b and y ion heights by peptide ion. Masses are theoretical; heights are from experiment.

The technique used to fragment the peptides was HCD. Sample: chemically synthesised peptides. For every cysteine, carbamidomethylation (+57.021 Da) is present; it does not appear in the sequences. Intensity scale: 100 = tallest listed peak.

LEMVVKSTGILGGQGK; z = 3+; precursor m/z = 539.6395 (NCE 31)
147.113=66.7 y1
204.134=6.5 y2
243.134=80.7 b2
280.164=7.5 y6²⁺
374.174=5.4 b3
389.214=8.6 y4
446.236=74.2 y5
473.243=4.3 b4
523.304=33.3 y11²⁺
559.320=53.8 y6
572.311=5.4 b5
572.838=25.8 y12²⁺
586.341=5.4 b11²⁺
622.372=16.1 y13²⁺
687.892=72.0 y14²⁺
729.425=17.2 y8
752.414=100.0 y15²⁺
830.473=6.5 y9
917.505=39.8 y10
945.507=14.0 b9
1045.600=14.0 y11

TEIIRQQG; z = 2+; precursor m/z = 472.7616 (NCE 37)
231.098=61.0 b2
332.156=2.0 y3
344.182=4.0 b3
488.258=27.0 y4
601.342=63.0 y5
613.367=5.0 b5
714.426=100.0 y6
741.425=1.0 b6
843.468=14.0 y7

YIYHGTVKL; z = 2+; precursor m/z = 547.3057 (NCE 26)
132.102=9.0 y1
260.197=27.0 y2
277.155=44.0 b2
327.700=5.0 y6²⁺
359.265=2.0 y3
409.232=47.0 y7²⁺
440.218=4.0 b3
460.313=2.0 y4
465.774=13.0 y8²⁺
481.758=21.0 b8²⁺
517.334=23.0 y5
577.277=11.0 b4
634.298=4.0 b5
654.393=31.0 y6
735.346=16.0 b6
817.457=100.0 y7
834.414=71.0 b7
930.541=8.0 y8
962.509=9.0 b8